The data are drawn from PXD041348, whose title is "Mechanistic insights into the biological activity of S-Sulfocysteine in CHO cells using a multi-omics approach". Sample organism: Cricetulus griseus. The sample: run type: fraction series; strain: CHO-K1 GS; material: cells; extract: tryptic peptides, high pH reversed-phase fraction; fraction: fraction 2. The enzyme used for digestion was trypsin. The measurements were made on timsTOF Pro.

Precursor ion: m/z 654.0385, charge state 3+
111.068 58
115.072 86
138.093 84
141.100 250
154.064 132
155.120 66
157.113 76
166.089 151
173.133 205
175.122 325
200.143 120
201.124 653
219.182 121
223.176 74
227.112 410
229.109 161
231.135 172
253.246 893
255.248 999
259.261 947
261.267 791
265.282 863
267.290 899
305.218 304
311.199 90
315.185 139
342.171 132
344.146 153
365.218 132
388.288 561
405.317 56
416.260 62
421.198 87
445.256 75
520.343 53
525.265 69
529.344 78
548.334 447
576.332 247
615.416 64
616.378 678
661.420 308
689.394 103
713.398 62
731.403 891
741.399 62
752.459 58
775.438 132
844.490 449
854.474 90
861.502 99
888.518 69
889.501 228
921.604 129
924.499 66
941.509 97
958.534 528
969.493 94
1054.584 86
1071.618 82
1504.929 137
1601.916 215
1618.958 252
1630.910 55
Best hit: (ac)-ADIDK(tmtpro)LNIDSIIQR
How sure: 0.99
Mods: acetylation on the N-terminus and a TMTpro tag on K5 | Molecular formula: C79[13C]7H147N21[15N]2O28 | Matched intensity: 30% | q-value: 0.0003 | Protein match: Serine/threonine-protein phosphatase (Ppp1cc, A0A8C2M5N0) | Species: Cricetulus griseus
Peak assignments: y1 (175.122), b3 (342.171), int DID (344.146), y3 (416.260), b5++ (445.256), y4 (529.344), y5 (616.378), int IDK(tmtpro) (661.420), y6-H2O (713.398), y6 (731.403), y10++ (752.459), y7 (844.490), a5 (861.502), b5 (889.501), y8-NH3 (941.509), y8 (958.534), y9-NH3 (1054.584), y9 (1071.618), y11-NH3 (1601.916), y11 (1618.958)